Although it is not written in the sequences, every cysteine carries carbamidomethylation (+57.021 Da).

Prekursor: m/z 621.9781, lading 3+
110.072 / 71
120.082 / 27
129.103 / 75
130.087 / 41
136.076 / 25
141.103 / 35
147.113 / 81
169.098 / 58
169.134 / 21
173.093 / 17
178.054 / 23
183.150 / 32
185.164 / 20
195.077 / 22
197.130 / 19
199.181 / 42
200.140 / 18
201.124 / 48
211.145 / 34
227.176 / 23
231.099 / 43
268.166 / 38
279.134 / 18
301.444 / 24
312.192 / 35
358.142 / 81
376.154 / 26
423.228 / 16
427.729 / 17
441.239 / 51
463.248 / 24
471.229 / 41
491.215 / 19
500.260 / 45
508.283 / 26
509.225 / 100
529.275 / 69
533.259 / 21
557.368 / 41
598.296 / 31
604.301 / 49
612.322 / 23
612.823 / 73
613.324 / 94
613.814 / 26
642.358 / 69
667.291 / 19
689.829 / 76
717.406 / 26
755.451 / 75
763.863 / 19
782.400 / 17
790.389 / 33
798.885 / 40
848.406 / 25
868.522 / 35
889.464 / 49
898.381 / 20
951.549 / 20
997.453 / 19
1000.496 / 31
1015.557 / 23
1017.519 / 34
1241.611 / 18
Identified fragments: 147.113 [y1] | 557.368 [y5] | 717.406 [y6] | 427.729 [y7++] | 463.248 [y8++] | 1241.611 [y12] | 689.829 [y13++] | 798.885 [y15++] | 848.406 [y16++] | 598.296 [y17+++] | 169.098 [b2] | 268.166 [b3] | 129.103 [y1-H2O] | 130.087 [y1-NH3] | 141.103 [a2] | 312.192 [int PLT] | 110.072 [immonium H] | 120.082 [immonium F]
Rank 1: APVAFHGGSDAHCPLTVK
ID confidence: 0.99
PTMs: only the fixed ones
Molecular formula: C82H126N24O24S
Mass error: +1.5 ppm
Share of listed intensity explained: 32%
Bond coverage: 10 of 17
Termini: one end was not made by the enzyme

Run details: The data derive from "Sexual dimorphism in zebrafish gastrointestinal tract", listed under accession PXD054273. The sample was sourced from Danio rerio. Conditions of this sample: material: gastrointestinal tract. Peptides were generated by digestion with trypsin. For these measurements the instrument was Q Exactive HF and fragmentation was done by HCD.